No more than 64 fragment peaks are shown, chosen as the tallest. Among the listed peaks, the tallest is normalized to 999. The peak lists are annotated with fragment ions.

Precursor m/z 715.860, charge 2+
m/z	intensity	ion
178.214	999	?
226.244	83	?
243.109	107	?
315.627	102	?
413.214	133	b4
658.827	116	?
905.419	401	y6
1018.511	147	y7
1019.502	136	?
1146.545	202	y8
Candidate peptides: {"VANQIK(+114.04)EEEEK": "strong", "VANQIKEEEEK(+114.04)": "very weak"}
The peaks do not settle the modification site.
Intensity explained: 36%; Cleavages seen: 3 of 10; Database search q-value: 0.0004; Taxon: Homo sapiens; Observed mass: 1429.705 Da; Stretches of unproven order: V1-N3, K6-K11

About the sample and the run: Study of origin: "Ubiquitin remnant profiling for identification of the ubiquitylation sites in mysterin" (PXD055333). The sample was obtained from Homo sapiens. Sample conditions: strain: HEK293T; material: cells; extract: K-ε-GG ubiquitin remnant peptide enrichment. Proteolytic enzyme: trypsin. Data were collected with HCD fragmentation on Orbitrap Fusion Lumos.